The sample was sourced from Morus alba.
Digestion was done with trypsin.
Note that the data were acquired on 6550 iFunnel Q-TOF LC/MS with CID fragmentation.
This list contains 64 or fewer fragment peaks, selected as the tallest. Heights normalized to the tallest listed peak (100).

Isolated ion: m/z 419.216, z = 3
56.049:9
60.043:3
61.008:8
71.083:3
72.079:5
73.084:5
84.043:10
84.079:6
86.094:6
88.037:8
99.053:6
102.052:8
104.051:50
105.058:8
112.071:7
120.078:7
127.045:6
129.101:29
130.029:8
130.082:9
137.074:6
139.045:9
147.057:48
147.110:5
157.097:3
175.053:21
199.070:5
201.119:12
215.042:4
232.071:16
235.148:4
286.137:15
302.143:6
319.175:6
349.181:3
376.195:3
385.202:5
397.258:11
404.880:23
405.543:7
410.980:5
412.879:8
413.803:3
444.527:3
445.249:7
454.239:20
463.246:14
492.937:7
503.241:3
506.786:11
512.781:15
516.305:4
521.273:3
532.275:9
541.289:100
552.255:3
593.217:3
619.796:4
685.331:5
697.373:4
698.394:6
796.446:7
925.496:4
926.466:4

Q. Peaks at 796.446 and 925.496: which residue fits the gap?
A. The separation is 129.050, consistent with glutamate (E) at residue mass 129.043.

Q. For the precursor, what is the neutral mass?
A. 1254.626 Da; that is (m/z − 1.00728) times 3.

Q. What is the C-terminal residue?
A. Lysine, i.e. K.

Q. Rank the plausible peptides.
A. (carb)-MGVEVYHHLK [90%]

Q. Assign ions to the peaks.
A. 397.26 [y3] | 697.37 [y5] | 796.45 [y6] | 925.50 [y7] | 463.25 [y7^2] | 512.78 [y8^2] | 541.29 [y9^2] | 175.05 [b1] | 232.07 [b2] | 129.10 [y1-H2O] | 516.31 [y4-H2O] | 454.24 [y7-H2O^2] | 147.06 [a1] | 157.10 [internal GV] | 286.14 [internal GVE] | 72.08 [Imm-V] | 84.04 [Imm-E-H2O] | 84.08 [Imm-K-NH3] | 86.09 [Imm-L/I] | 104.05 [Imm-M]

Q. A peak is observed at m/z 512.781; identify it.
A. At m/z 512.781: y8^2, corresponding to the last 8 residues (VEVYHHLK), charge 2+.

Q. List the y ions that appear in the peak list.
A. y3, y5, y6, y7, y8 and y9.

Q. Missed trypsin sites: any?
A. None were missed.

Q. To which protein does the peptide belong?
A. phosphopyruvate hydratase (L484_003561, W9RDF9, Morus notabilis), residues 189 to 198; it is shared, with other genes numbering 1.